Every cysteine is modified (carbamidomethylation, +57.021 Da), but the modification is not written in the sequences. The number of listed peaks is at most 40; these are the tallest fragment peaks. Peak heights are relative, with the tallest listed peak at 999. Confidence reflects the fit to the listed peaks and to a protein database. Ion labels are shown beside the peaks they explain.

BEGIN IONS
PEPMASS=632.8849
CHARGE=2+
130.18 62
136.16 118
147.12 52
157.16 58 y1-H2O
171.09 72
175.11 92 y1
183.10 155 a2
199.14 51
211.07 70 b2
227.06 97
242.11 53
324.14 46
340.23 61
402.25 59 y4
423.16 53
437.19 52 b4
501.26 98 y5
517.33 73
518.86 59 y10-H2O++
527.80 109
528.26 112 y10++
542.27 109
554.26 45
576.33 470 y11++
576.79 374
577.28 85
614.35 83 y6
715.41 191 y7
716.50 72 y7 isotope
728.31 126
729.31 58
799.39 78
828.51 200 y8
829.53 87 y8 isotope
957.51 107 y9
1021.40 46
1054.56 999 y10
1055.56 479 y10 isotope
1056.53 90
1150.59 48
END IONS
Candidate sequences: {"LPPELTIVGVAR": "confident, 99%"}
PTMs: none | Molecular formula: C58H101N15O16 | Matched intensity: 64% | Bond coverage: 9 of 11 | Organism: Trichodesmium erythraeum | Measured neutral mass: 1263.755 Da

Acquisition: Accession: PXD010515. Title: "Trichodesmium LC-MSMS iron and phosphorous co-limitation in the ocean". Sample from Trichodesmium erythraeum IMS101. Conditions of this sample: strain: IMS101. For digestion, trypsin was used. Run on Orbitrap Fusion. Low-resolution MS/MS; allow 0.5 m/z on fragment masses.